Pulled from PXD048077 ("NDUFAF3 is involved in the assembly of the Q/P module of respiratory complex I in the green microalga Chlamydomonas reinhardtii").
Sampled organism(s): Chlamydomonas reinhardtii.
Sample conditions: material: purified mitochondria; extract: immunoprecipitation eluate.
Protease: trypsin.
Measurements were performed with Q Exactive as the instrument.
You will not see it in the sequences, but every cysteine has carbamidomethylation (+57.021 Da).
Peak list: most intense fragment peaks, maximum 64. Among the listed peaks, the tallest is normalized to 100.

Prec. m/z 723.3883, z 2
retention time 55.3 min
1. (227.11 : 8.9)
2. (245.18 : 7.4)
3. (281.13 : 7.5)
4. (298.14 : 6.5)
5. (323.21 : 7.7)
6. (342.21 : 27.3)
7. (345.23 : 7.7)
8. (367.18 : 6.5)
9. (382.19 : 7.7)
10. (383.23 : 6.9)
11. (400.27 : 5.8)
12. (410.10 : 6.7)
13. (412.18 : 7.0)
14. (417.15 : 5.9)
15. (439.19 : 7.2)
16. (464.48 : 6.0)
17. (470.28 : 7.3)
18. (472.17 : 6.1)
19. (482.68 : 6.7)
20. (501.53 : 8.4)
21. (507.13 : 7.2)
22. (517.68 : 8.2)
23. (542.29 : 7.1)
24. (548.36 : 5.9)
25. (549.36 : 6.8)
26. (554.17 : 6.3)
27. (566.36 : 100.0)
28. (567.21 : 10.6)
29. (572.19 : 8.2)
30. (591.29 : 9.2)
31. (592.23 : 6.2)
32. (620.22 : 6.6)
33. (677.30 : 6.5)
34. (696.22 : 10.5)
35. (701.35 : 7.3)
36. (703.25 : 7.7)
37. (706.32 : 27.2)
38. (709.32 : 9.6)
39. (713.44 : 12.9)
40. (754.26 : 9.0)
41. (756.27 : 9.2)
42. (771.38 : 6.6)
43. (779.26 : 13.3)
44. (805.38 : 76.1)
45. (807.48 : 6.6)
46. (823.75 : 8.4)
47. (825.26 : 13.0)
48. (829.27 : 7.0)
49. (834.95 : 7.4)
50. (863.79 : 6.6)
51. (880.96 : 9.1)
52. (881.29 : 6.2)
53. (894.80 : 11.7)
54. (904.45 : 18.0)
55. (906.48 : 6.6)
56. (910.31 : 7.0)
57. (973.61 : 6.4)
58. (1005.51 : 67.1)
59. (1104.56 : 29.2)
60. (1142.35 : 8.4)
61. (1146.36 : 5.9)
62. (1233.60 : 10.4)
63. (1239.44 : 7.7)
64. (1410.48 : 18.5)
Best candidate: LVEVTVVDMN[Deamidated]GIR - highly likely
Modifications: deamidation on N10; Formula: C62H108N16O21S; Calculated mass: 1444.7596 Da; Share of listed intensity explained: 34%; Backbone bonds with an ion: 8 of 12; Protein match: Mitochondrial NADH:ubiquinone oxidoreductase 19 kDa subunit (CHLRE_02g100200v5, Q6QAY1); Organism: Chlamydomonas reinhardtii; Stretches of unproven order: L1-V2, M9-N10, G11-R13
Peak identities:
m/z 342.21: b(3)
m/z 345.23: y(3)
m/z 591.29: y(5)
m/z 706.32: y(6)
m/z 805.38: y(7)
m/z 904.45: y(8)
m/z 1005.51: y(9)
m/z 1104.56: y(10)
m/z 1233.60: y(11)